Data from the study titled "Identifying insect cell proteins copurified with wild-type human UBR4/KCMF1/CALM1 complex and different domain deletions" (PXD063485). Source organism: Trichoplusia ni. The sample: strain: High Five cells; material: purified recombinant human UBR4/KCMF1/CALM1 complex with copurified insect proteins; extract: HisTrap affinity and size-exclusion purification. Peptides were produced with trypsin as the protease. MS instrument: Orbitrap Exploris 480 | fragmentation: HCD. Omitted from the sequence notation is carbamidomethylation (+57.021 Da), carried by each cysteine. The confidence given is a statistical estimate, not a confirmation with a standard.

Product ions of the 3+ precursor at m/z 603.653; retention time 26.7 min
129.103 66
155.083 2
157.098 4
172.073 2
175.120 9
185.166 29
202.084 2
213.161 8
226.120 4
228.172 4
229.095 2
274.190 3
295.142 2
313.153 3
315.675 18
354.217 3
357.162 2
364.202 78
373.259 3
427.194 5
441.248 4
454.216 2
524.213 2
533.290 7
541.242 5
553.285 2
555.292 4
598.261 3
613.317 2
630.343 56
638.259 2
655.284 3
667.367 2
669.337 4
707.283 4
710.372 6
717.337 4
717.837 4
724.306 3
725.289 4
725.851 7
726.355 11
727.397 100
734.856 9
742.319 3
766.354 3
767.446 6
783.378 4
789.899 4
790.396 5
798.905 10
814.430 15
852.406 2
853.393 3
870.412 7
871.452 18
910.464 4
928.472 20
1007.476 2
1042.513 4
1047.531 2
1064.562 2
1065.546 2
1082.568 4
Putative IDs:
- LVKPGASNNGGSPPCVVR (prob. 99%)
Mods: only the fixed ones
Calculated monoisotopic mass: 1807.9363 Da
Explained intensity: 78%
Protein match: Ataxin-2-like protein (LOC113495904, A0A7E5VQT9)
Measured neutral mass: 1807.937 Da
Order taken from the database: L1-V2, P4-N8
Labelled peaks:
129.103 66 n/a
155.083 2 int. PG
157.098 4 n/a
172.073 2 int. NG
175.120 9 y1
185.166 29 a2
202.084 2 int. SN
213.161 8 b2
226.120 4 int. PGA
228.172 4 int. VK
229.095 2 int. NN
274.190 3 y2
295.142 2 n/a
313.153 3 int. PGAS
315.675 18 y5²⁺
354.217 3 int. KPGA
357.162 2 int. PCV
364.202 78 y6²⁺
373.259 3 y3
427.194 5 int. PGASN
441.248 4 b9²⁺
454.216 2 int. PPCV
524.213 2 n/a
533.290 7 y4
541.242 5 int. PGASNN
553.285 2 int. PPCVV
555.292 4 n/a
598.261 3 n/a
613.317 2 y5-NH3
630.343 56 y5
638.259 2 n/a
655.284 3 n/a
667.367 2 n/a
669.337 4 n/a
707.283 4 n/a
710.372 6 y6-NH3
717.337 4 n/a
717.837 4 n/a
724.306 3 n/a
725.289 4 n/a
725.851 7 y15-H2O²⁺
726.355 11 y15-H2O²⁺ isotope
727.397 100 y6
734.856 9 y15²⁺
742.319 3 n/a
766.354 3 n/a
767.446 6 b8
783.378 4 n/a
789.899 4 y16-H2O²⁺
790.396 5 y16-NH3²⁺
798.905 10 y16²⁺
814.430 15 y7
852.406 2 n/a
853.393 3 n/a
870.412 7 n/a
871.452 18 y8
910.464 4 y9-H2O
928.472 20 y9
1007.476 2 n/a
1042.513 4 y10
1047.531 2 n/a
1064.562 2 b12-H2O
1065.546 2 b12-NH3
1082.568 4 b12